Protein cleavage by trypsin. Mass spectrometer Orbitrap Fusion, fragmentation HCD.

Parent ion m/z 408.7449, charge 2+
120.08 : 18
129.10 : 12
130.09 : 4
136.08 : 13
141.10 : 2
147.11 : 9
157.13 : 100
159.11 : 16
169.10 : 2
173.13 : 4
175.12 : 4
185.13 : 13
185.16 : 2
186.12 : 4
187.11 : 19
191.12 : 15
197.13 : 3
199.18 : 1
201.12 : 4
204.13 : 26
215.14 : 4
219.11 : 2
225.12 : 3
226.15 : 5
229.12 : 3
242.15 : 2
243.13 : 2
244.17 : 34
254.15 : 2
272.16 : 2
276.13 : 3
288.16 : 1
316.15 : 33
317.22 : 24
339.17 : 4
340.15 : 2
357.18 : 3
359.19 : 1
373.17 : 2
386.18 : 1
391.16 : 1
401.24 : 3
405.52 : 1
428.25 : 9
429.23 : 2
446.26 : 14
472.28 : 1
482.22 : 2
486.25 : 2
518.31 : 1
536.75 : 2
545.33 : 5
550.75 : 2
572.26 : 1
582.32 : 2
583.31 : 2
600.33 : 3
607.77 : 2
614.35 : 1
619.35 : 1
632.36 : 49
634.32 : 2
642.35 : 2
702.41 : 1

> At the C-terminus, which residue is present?
Lysine, written K.

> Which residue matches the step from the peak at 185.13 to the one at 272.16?
Measured gap 87.03 versus residue mass 87.03: a match to serine (S).

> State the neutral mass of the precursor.
It is 815.475 Da, since (m/z − 1.00728) × 2 gives that value.

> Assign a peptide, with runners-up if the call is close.
1) AISVEGLK - 0.95

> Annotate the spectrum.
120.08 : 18 [none]
129.10 : 12 [y1-H2O]
130.09 : 4 [y1-NH3]
136.08 : 13 [none]
141.10 : 2 [none]
147.11 : 9 [y1]
157.13 : 100 [a2]
159.11 : 16 [SV-CO internal]
169.10 : 2 [SV-H2O internal]
173.13 : 4 [IS-CO internal]
175.12 : 4 [none]
185.13 : 13 [b2]
185.16 : 2 [none]
186.12 : 4 [none]
187.11 : 19 [SV internal]
191.12 : 15 [none]
197.13 : 3 [none]
199.18 : 1 [none]
201.12 : 4 [IS internal]
204.13 : 26 [none]
215.14 : 4 [none]
219.11 : 2 [none]
225.12 : 3 [none]
226.15 : 5 [none]
229.12 : 3 [VE internal]
242.15 : 2 [none]
243.13 : 2 [none]
244.17 : 34 [a3]
254.15 : 2 [b3-H2O]
272.16 : 2 [b3]
276.13 : 3 [none]
288.16 : 1 [none]
316.15 : 33 [SVE internal]
317.22 : 24 [y3]
339.17 : 4 [none]
340.15 : 2 [none]
357.18 : 3 [none]
359.19 : 1 [none]
373.17 : 2 [SVEG internal]
386.18 : 1 [none]
391.16 : 1 [none]
401.24 : 3 [none]
405.52 : 1 [none]
428.25 : 9 [y4-H2O]
429.23 : 2 [y4-NH3]
446.26 : 14 [y4]
472.28 : 1 [none]
482.22 : 2 [none]
486.25 : 2 [none]
518.31 : 1 [none]
536.75 : 2 [none]
545.33 : 5 [y5]
550.75 : 2 [none]
572.26 : 1 [none]
582.32 : 2 [none]
583.31 : 2 [none]
600.33 : 3 [none]
607.77 : 2 [none]
614.35 : 1 [y6-H2O]
619.35 : 1 [none]
632.36 : 49 [y6]
634.32 : 2 [none]
642.35 : 2 [none]
702.41 : 1 [none]

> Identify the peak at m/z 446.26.
The annotation at m/z 446.26 is y4, which stands for the last 4 residues (EGLK), charge 1+.

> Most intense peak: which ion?
Assignment for m/z 157.13: a2, i.e. the first 2 residues (AI), charge 1+, minus CO.

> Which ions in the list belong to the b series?
b2 and b3.

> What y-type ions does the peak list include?
y1, y3, y4, y5 and y6.